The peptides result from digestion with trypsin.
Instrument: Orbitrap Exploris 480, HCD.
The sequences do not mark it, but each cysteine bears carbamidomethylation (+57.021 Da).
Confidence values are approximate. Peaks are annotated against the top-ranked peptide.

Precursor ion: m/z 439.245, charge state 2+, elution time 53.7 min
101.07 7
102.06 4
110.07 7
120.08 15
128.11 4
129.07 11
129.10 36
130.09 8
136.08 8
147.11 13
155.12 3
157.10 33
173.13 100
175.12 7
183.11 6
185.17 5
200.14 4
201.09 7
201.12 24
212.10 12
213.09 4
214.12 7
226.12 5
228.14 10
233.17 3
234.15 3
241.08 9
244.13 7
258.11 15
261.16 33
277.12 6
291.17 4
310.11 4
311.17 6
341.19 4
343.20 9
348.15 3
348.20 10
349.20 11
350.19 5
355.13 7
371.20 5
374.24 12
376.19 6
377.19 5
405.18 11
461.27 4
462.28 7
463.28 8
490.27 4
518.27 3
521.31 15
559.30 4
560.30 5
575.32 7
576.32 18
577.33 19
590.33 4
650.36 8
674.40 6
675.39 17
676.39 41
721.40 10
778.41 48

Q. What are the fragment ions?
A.
* 778.41 = y7
* 129.10 = a2
* 261.16 = y2
* 157.10 = b2
* 120.08 = Imm-F
* 521.31 = y4
* 258.11 = internal GAE
* 147.11 = y1
* 374.24 = y3
* 405.18 = internal GAEF
* 228.14 = b3
* 721.40 = y6
* 650.36 = y5
* 130.09 = y1-NH3
* 244.13 = y2-NH3
* 200.14 = a3
* 102.06 = Imm-E

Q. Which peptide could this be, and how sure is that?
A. VGAEFLNK
Confidence: 0.99

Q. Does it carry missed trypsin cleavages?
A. No missed sites.